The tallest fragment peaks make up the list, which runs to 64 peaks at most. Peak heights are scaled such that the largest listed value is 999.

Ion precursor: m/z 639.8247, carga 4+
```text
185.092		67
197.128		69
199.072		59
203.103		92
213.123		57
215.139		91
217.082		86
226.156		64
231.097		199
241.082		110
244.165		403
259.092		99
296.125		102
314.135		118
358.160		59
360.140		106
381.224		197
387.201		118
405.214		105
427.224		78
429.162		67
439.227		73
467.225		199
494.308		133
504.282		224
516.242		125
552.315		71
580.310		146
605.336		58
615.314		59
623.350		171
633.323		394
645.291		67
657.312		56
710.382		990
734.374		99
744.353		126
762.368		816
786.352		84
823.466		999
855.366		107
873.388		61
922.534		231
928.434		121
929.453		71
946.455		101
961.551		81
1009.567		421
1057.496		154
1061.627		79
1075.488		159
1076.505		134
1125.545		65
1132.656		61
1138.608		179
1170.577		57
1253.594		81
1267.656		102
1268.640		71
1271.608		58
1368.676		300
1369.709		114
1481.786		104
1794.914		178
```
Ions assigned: 244.165 is y2, 381.224 is y3, 494.308 is y4, 623.350 is y5, 710.382 is y6, 823.466 is y7, 922.534 is y8, 1009.567 is y9, 1138.608 is y10, 1267.656 is y11, 1481.786 is y13, 1794.914 is y16, 405.214 is b3, 504.282 is b4, 633.323 is b5, 762.368 is b6, 946.455 is b8, 1075.488 is b9, 226.156 is y2-H2O, 605.336 is y5-H2O, 387.201 is b3-H2O, 615.314 is b5-H2O, 744.353 is b6-H2O, 928.434 is b8-H2O, 1170.577 is b10-H2O, 1271.608 is b11-H2O, 734.374 is a6, 185.092 is int(PS), 197.128 is int(IT-H2O), 199.072 is int(SE-H2O), 203.103 is int(TE-CO), 215.139 is int(IT), 217.082 is int(SE), 231.097 is int(TE), 241.082 is int(EE-H2O), 259.092 is int(EE), 296.125 is int(EPS-H2O), 314.135 is int(EPS), 358.160 is int(EVE), 360.140 is int(TEE), 467.225 is int(SELH), 657.312 is int(PSEITE)
ID: KFEVEEPSEITEESVLSELHPK, probability 0.99
Bonds covered: 16 of 21
Protein: Twinfilin (SMACR_05307, A0A8S8ZSN1)
Neutral mass: 2555.270 Da

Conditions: This one is from Sordaria macrospora. Conditions of this sample: strain: R19027 (wild type); genotype: wild type; genome: PRJNA391581; material: mycelium; time: 7 days; medium: BMM liquid medium; method: trypsin digestion, pH 8. Protease: trypsin.